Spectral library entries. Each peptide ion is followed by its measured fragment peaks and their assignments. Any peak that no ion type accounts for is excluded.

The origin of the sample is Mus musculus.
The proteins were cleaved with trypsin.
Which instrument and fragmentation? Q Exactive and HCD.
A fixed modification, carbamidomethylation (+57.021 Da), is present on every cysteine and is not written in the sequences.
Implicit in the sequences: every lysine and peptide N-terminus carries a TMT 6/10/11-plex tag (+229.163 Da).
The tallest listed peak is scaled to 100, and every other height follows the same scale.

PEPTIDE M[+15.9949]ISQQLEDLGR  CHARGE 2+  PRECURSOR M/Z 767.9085
101.07 3 immonium Q
112.09 6 immonium R-17
158.09 18 y1-17
175.12 37 y1
215.11 10 y2-17
230.17 60 whole tag
232.14 7 y2
328.20 7 y3-17
345.22 100 y3
358.16 5 int. LED
377.21 9 b1
426.29 18 b2-64
443.23 3 y4-17
460.25 15 y4
490.29 3 b2
513.32 10 b3-64
641.38 12 b4-64
702.38 3 y6
735.91 53 p-64(2+)
882.52 7 b6-64
941.47 3 y8-17
1011.57 6 b7-64
1045.53 10 y9
1126.60 17 b8-64
1158.61 5 y10
ID confidence: very strong, 99%

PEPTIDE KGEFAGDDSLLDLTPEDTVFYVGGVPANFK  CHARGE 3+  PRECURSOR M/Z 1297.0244
120.08 7 immonium F
136.08 6 immonium Y
169.10 4 int. PA
199.11 9 int. TP
201.12 4 int. SL
227.10 14 int. PE
230.17 31 whole tag
283.14 8 int. PAN
342.13 34 int. PED
376.28 29 y1
387.25 9 b3(2+)
443.18 9 int. TPED
460.78 6 b4(2+)
496.30 6 b5(2+)
523.34 19 y2
524.81 3 b6(2+)
542.25 3 int. PEDTV
582.33 35 b7(2+)
587.43 8 b1
620.36 3 y3-17
630.83 3 b8-18(2+)
637.39 16 y3
639.84 48 b8(2+)
674.35 11 b9-18(2+)
683.36 27 b9(2+)
708.42 4 y4
730.89 6 b10-18(2+)
739.90 16 b10(2+)
773.49 7 b3
788.45 5 y5-17
796.44 7 b11(2+)
796.94 9 b11(2+) iso1
805.48 100 y5
844.95 6 b12-18(2+)
853.95 60 b12(2+)
904.55 4 y6
910.50 7 b13(2+)
920.56 3 b4
952.02 5 b14-18(2+)
961.02 4 b14(2+)
961.56 5 y7
991.60 3 b5
1018.59 24 y8
1117.66 8 y9
1163.65 4 b7
1278.67 7 b8
1280.71 5 y10
1427.79 3 y11
ID confidence: very strong, 99%

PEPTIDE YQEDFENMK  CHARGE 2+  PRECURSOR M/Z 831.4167
120.08 4 immonium F
230.17 100 whole tag
365.24 9 a1
376.28 21 y1
393.23 15 b1
493.30 3 a2
507.32 7 y2
521.29 9 b2
621.36 9 y3
622.34 5 a3
650.34 5 b3
750.40 3 y4
765.36 20 b4
822.91 3 p-17(2+)
897.47 13 y5
1041.47 7 b6
1155.52 4 b7
ID confidence: very strong, 99%